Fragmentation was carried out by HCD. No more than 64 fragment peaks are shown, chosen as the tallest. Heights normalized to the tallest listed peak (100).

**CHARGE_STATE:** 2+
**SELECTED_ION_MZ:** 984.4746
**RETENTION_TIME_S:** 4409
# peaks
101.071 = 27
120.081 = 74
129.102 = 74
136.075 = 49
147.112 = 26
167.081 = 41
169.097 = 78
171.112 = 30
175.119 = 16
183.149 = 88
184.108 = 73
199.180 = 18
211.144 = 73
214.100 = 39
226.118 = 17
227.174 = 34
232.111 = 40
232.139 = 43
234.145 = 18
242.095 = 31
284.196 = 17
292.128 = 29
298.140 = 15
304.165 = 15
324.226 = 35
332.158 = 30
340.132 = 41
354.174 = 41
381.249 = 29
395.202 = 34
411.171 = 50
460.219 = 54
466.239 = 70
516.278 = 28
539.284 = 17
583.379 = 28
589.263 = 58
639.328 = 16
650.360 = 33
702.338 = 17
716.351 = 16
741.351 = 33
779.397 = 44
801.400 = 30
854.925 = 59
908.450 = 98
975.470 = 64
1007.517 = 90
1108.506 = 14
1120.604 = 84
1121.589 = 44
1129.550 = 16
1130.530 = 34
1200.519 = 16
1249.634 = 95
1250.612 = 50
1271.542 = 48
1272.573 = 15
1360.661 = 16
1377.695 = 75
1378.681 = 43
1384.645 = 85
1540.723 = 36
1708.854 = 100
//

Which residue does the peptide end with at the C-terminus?
R, that is, arginine.

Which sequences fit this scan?
QMPAYQELVEEAIAYGR 0.90

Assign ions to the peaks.
* 1708.85 = y15
* 908.45 = y8
* 1249.63 = y11
* 1007.52 = y9
* 1120.60 = y10
* 169.10 = internal-PA
* 1377.70 = y12
* 466.24 = y4
* 975.47 = prec-H2O(2+)
* 854.93 = y15(2+)
* 589.26 = internal-PAYQE
* 460.22 = internal-PAYQ
* 411.17 = b4-NH3
* 136.08 = imm(Y)
* 779.40 = y7
* 232.14 = y2
* 340.13 = b3-NH3
* 232.11 = a2
* 395.20 = y3
* 650.36 = y6
* 242.10 = b2-H2O
* 332.16 = internal-PAY
* 292.13 = internal-YQ
* 101.07 = a1
* 1360.66 = y12-NH3
* 175.12 = y1

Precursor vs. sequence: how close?
Error -5.7 ppm vs. calculated m/z 984.4802.

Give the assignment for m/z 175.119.
The ion at m/z 175.119 is y1, corresponding to the last residue (R), charge 1+.